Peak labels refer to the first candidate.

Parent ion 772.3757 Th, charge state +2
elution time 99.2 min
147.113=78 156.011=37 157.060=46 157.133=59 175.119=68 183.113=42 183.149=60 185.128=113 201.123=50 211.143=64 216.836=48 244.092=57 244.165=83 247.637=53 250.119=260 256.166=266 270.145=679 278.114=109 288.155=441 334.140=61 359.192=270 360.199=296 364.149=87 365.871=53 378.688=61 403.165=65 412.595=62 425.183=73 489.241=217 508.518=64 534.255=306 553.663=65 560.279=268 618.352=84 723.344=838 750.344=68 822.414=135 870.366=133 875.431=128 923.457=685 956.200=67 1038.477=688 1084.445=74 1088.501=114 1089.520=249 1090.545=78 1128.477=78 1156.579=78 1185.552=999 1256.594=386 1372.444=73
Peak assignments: y1 (175.12); y3 (360.20); y4 (489.24); y5 (560.28); y6 (723.34); y7 (822.41); y8 (923.46); y9 (1038.48); y10 (1185.55); y11 (1256.59); b3 (288.16); b4 (359.19); b2-18 (157.06); b3-18 (270.15); internal LA-28 (157.13); internal SL-18 (183.11); internal LA (185.13); internal SL (201.12); internal AFD (334.14); internal FDT (364.15)
Candidates, best first:
  SSLAFDTVYAEGQR: firm
Modifications: none
Precursor mass error: +3.5 ppm
Explained intensity: 68%
Cleavages seen: 10 of 13
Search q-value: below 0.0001
Stretches of unproven order: S1-L3, G12-Q13

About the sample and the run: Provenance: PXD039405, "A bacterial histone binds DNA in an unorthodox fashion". The sample: organism: Bdellovibrio bacteriovorus; material: cells; extract: whole cell extract; method: Q Exactive, HCD, 120 min gradient. Digestion enzyme: trypsin. Fragmentation used: HCD.